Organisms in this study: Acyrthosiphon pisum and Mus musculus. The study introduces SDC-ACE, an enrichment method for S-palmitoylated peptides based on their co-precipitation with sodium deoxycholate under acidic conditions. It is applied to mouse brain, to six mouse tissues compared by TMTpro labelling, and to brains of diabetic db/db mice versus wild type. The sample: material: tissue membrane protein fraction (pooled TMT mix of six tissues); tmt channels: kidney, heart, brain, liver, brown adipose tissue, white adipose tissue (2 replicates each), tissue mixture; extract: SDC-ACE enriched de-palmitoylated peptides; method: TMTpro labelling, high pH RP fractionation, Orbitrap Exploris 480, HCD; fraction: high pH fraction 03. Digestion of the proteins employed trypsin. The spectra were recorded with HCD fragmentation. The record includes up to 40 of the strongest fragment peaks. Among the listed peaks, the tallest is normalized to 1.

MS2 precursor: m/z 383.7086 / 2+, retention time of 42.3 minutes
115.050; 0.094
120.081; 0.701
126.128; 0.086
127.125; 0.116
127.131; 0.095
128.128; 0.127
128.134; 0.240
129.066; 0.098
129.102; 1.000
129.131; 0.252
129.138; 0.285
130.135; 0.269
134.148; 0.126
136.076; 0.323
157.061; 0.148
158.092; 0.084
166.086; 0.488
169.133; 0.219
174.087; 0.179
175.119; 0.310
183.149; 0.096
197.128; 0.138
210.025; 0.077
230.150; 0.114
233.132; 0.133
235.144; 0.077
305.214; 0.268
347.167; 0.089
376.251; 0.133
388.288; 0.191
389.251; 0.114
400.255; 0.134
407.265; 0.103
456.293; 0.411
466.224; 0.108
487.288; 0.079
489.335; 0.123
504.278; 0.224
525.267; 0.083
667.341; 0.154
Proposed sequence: not identified